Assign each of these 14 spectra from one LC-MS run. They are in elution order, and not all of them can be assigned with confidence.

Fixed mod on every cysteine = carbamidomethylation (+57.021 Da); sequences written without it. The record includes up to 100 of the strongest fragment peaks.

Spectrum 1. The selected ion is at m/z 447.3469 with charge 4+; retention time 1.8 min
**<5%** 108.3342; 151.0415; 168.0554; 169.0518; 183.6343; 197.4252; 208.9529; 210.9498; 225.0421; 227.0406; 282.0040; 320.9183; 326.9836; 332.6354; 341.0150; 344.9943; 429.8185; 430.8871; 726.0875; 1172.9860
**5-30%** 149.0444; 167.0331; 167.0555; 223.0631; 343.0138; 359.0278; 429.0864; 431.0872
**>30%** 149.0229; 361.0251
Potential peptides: no reliable match

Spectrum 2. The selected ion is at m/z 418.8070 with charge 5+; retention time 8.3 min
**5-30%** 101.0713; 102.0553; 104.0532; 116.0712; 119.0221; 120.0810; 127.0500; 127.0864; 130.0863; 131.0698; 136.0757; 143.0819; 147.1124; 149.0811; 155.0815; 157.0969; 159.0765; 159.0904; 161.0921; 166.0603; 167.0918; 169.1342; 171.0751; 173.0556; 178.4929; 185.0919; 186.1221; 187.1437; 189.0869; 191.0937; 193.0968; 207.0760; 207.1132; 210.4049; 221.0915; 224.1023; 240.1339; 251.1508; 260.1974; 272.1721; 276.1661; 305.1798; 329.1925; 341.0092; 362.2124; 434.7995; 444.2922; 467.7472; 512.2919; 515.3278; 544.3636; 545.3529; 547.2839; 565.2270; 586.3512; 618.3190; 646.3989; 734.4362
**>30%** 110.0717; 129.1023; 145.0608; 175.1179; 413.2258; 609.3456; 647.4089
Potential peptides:
1. DGPGDDRHSTKSDLPVHTR | strong, 90%
Bond coverage: 6 of 18; Order taken from the database: D1-G2, P3-L14
Marked peaks:
m/z 110.07: imm(H)
m/z 145.06: a2
m/z 173.06: b2
m/z 175.12: y1
m/z 207.11: y3++
m/z 276.17: y2
m/z 305.18: y5++
m/z 413.23: y3
m/z 512.29: y4
m/z 609.35: y5

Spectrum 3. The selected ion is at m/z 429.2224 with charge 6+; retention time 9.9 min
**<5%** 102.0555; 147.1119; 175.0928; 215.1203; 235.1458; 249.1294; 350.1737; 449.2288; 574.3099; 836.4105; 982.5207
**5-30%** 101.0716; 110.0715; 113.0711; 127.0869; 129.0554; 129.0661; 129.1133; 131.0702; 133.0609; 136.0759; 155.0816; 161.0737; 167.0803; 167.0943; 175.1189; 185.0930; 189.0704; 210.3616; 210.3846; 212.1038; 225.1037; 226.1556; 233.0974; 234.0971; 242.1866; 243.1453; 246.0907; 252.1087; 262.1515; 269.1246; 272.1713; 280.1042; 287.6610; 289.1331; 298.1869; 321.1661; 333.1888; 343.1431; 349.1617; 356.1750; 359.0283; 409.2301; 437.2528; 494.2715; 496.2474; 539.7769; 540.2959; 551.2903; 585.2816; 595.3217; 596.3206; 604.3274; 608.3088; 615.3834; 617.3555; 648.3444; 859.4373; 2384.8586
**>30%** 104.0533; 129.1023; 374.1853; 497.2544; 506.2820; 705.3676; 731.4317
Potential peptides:
1. GGKMPGGPKPGGGPGMGAPGGHPKPPHR | strong, 90%
Bond coverage: 10 of 27; Order taken from the database: G1-K3, P5-G7, P8-G13, P14-M16, G17-A18, P19-H22, P23-K24, P26-H27
Marked peaks:
m/z 104.05: imm(M)
m/z 110.07: imm(H)
m/z 113.07: b3-H2O++
m/z 129.11: imm(R)
m/z 175.12: y1
m/z 212.10: int. PGG
m/z 243.15: b3
m/z 246.09: int. GMG
m/z 252.11: int. GGH
m/z 269.12: int. PGGG
m/z 343.14: int. MPGG
m/z 349.16: int. PGGH
m/z 356.18: b4-H2O
m/z 374.19: b4
m/z 409.23: y3
m/z 437.25: int. PGGPK
m/z 494.27: int. PKPGGG
m/z 506.28: y4
m/z 539.78: b13++
m/z 540.30: y10++
m/z 574.31: int. PGGHPK
m/z 585.28: b7
m/z 604.33: y12++
m/z 617.36: y5-NH3
m/z 731.43: y6

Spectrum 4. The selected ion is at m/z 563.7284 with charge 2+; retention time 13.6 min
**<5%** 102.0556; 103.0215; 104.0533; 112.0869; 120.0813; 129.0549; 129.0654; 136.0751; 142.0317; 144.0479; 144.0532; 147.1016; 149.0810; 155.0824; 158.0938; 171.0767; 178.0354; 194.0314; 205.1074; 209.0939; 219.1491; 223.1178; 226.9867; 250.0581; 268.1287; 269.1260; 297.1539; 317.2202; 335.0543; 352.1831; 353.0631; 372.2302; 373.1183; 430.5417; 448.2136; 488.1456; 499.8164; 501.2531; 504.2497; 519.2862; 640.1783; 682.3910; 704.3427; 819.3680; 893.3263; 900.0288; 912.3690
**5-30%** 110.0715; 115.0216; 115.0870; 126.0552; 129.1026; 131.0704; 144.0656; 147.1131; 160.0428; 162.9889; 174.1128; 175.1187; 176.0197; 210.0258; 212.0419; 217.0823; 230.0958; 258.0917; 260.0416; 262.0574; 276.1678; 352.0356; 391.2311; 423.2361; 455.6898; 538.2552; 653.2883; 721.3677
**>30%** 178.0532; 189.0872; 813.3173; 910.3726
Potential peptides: not identified

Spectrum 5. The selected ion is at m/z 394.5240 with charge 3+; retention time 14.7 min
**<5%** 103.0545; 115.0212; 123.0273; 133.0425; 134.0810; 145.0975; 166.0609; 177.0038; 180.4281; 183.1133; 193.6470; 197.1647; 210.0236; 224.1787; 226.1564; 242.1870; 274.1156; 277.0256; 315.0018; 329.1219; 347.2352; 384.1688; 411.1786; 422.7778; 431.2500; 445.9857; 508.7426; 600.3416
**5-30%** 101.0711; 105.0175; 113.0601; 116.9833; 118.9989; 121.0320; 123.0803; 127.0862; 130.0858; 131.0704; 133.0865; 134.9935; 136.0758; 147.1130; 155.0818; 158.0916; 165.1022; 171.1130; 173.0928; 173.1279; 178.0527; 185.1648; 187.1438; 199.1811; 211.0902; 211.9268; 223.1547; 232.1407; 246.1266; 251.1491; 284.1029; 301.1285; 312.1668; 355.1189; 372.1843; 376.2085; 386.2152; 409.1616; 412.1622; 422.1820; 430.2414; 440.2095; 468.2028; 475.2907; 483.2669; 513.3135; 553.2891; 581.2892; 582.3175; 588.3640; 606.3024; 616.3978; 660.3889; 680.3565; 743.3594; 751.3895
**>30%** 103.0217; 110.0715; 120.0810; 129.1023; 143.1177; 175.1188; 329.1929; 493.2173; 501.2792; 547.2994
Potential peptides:
1. FQYHLASCR | moderate, 75%
Marked peaks:
m/z 101.07: imm(Q)
m/z 110.07: imm(H)
m/z 120.08: imm(F)
m/z 133.04: imm(C(cam))
m/z 136.08: imm(Y)
m/z 158.09: y1-NH3
m/z 175.12: y1
m/z 372.18: y6++
m/z 422.18: y3
m/z 493.22: y4
m/z 508.74: y8-H2O++
m/z 606.30: y5
m/z 743.36: y6
Apparently also in the isolation window: GCHLLVATPGR (3+), giving y2 232.14, y3 329.19, b3 355.12, y4 430.24, b4 468.20, y5 501.28, b5 581.29, y6 600.34, b6 680.36, b7 751.39

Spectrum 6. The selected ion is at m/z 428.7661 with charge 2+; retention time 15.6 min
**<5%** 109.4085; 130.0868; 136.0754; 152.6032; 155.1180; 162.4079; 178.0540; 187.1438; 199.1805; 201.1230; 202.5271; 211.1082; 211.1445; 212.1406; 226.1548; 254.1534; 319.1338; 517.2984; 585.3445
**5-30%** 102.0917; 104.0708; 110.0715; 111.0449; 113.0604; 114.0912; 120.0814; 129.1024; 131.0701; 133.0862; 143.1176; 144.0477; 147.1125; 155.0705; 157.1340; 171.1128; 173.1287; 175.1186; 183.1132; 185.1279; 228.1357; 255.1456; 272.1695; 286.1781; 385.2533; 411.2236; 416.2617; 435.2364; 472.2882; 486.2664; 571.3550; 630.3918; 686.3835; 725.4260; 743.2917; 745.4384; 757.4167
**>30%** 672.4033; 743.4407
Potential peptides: not identified

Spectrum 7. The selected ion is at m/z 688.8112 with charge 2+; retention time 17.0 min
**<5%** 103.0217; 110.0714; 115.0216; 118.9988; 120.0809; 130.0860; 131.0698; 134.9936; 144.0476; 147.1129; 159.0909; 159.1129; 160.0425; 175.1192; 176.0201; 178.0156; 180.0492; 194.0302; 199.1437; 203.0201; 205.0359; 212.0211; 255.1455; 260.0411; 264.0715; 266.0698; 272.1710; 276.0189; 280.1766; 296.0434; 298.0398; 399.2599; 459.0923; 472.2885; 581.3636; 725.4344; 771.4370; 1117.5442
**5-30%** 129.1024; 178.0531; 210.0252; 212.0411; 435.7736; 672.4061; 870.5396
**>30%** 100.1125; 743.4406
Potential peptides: not identified

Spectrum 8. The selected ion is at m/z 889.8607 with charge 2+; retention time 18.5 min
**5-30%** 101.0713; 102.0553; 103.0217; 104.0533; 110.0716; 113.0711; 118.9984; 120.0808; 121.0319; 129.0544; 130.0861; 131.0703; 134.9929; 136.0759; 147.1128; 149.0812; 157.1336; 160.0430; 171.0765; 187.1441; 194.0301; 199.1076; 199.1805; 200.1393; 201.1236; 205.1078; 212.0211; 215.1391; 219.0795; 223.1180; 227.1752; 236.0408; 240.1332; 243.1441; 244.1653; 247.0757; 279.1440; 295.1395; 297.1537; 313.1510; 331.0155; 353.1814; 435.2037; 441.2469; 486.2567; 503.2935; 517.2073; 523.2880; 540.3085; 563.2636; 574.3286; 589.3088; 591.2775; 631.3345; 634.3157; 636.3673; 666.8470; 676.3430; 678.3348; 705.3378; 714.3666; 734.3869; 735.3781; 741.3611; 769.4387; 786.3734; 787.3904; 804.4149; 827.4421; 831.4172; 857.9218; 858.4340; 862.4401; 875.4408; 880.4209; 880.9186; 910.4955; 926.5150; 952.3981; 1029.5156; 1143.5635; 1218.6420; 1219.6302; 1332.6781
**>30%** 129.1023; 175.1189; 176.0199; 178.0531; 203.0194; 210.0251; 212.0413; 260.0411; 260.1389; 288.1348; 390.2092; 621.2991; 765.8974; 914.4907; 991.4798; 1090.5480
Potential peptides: no confident match

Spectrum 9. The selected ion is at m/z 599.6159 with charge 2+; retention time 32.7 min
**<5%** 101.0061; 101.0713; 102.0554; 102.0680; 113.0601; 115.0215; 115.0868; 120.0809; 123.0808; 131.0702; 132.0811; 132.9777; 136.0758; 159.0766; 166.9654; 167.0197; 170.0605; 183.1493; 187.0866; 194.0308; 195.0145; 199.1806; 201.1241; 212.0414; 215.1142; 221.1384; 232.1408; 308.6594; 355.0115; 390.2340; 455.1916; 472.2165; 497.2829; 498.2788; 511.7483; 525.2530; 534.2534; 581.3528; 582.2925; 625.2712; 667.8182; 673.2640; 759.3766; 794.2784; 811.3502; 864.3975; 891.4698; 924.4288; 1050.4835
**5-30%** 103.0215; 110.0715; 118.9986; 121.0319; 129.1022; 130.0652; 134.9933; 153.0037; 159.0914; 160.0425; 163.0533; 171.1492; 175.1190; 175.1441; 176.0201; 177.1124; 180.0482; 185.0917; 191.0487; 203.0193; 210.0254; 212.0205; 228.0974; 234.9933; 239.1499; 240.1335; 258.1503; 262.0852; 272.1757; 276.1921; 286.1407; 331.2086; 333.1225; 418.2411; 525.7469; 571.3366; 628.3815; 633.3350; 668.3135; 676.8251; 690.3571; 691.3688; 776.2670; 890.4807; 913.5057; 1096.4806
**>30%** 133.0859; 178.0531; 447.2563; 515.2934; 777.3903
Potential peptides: unidentified

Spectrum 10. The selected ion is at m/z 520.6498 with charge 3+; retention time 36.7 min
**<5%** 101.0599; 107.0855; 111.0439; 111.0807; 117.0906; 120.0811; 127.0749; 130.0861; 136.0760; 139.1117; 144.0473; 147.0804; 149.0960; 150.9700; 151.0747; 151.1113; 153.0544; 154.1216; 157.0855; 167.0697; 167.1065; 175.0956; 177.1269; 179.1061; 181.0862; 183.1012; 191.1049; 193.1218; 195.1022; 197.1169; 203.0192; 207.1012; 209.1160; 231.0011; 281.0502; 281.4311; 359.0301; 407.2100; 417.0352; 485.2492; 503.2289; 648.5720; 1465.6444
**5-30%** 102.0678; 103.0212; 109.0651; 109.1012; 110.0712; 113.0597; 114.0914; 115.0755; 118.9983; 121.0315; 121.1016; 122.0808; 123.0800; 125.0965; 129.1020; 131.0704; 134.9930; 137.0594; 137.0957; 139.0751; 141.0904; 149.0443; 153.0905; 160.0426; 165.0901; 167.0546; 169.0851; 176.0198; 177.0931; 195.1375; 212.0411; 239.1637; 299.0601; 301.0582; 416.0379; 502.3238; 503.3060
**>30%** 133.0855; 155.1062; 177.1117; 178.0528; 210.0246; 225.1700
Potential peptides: not identified

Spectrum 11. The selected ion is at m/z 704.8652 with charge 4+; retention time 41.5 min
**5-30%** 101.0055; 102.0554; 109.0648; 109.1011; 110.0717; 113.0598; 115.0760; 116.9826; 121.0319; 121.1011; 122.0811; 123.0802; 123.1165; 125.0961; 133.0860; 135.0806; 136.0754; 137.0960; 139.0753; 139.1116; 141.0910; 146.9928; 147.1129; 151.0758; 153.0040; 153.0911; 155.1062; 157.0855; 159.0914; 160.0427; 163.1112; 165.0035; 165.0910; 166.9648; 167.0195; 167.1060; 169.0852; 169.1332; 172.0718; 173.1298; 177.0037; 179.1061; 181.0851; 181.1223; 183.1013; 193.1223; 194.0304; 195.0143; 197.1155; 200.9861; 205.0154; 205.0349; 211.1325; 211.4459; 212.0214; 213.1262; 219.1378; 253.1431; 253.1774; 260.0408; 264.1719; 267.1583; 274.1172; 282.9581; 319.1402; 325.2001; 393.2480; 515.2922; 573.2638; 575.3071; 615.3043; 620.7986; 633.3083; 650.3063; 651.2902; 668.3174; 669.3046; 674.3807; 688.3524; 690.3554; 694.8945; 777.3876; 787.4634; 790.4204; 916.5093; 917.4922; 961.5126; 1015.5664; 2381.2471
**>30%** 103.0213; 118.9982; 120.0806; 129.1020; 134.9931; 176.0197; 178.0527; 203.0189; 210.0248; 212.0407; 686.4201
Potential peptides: none found

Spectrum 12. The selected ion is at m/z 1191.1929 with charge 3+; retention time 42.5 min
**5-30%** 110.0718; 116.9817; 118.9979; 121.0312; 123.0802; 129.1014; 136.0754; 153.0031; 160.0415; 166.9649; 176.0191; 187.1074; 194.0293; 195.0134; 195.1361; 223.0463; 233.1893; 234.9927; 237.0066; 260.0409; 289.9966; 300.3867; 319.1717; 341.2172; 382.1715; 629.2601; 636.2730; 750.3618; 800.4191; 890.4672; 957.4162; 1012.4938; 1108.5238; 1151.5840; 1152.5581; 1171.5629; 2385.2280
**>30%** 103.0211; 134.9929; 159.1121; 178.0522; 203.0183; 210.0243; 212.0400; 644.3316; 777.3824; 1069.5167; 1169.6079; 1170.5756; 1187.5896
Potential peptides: no reliable match

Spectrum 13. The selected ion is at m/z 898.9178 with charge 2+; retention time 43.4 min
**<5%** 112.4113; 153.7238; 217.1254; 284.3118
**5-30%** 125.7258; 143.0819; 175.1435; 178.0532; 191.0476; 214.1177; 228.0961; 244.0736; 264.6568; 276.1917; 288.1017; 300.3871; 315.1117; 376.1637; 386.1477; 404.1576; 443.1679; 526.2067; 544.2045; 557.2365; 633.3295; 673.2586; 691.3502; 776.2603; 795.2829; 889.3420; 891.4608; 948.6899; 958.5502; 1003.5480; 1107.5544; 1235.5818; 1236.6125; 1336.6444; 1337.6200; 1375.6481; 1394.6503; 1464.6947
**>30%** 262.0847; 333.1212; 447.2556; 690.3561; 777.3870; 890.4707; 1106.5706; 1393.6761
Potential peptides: not identified

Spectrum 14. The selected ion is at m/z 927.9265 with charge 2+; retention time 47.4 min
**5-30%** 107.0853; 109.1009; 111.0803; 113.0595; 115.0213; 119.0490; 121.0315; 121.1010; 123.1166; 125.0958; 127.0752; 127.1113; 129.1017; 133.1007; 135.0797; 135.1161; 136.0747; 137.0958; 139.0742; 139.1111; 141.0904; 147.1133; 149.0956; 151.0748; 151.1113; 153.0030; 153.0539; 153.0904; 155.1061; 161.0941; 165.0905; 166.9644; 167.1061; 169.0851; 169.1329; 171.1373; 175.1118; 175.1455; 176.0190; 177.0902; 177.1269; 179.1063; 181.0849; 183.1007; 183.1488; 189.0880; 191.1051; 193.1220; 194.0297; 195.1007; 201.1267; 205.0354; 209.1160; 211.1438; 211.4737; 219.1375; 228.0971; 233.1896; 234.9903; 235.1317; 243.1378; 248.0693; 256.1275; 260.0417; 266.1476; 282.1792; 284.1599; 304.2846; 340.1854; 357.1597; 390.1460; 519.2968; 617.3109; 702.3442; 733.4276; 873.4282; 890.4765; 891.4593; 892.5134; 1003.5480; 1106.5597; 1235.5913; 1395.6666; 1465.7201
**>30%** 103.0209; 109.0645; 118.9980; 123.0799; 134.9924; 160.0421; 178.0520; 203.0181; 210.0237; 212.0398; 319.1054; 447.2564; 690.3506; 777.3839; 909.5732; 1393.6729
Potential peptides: not identified

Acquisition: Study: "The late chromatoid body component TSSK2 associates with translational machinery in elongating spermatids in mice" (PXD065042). This one is from Mus musculus. The study asks what the late chromatoid body does in elongating mouse spermatids, by identifying proteins that interact with its marker kinase TSSK2. TSSK2 complexes were immunoprecipitated from adult mouse testis lysate in two replicates and compared with a control mouse IgG immunoprecipitation by LC-MS/MS. The peptides come from proteins digested with trypsin. Peptides were fragmented with HCD and the spectra were recorded on Q Exactive HF.